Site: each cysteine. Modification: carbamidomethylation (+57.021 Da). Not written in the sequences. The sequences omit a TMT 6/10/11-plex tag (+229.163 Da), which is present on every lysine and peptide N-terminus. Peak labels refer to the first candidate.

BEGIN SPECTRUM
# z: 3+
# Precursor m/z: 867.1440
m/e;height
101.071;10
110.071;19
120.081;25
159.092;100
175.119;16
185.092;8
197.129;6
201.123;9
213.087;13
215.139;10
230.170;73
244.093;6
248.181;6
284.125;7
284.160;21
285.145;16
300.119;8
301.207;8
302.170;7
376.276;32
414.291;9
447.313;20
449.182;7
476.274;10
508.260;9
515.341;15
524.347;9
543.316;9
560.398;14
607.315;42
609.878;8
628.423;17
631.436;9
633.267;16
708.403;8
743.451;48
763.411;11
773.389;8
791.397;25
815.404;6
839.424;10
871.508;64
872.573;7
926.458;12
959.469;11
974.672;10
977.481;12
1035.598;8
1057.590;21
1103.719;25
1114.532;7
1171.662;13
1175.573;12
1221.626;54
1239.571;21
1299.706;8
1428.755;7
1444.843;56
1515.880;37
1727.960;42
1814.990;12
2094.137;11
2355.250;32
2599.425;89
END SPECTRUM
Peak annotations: 1035.60 [y7], 301.21 [b1], 414.29 [b2], 515.34 [b3], 628.42 [b4], 743.45 [b5], 871.51 [b6], 1057.59 [b7], 1299.71 [b9], 2094.14 [b14], 2355.25 [b16], 763.41 [y11-NH3(2+)], 2599.43 [precursor], 101.07 [immonium Q], 110.07 [immonium H], 120.08 [immonium F], 159.09 [immonium W], 230.17 [tag ion]
Proposed sequence: ALTLDQWLEQHKGDFNLL
Assignment confidence: firm
Alternatives: -
Mods: only the fixed ones
Elemental formula: C114[13C]8H189N27[15N]2O33
Calculated monoisotopic mass: 2598.4212 Da
Share of listed intensity explained: 44%
Bond coverage: 11 of 17
From protein: NmrA-like family domain-containing protein 1 (NMRAL1, Q9HBL8)
Protein positions: 282-299
Species: Homo sapiens
Measured neutral mass: 2598.410 Da
Stretches of unproven order: L8-E9, Q10-H11, K12-D14, F15-N16

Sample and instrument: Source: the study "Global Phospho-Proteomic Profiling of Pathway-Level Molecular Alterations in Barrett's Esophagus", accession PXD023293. Sample source (organism): Homo sapiens. Recorded for this sample: material: esophageal biopsy; multiplexed: Barrett's esophagus, paired adjacent normal and non-Barrett's control biopsies. Proteins were proteolysed with trypsin. Mass spectrometer: Q Exactive HF-X. The peak lists were processed by MaxQuant, which moves fragments of known charge to their 1+ m/z.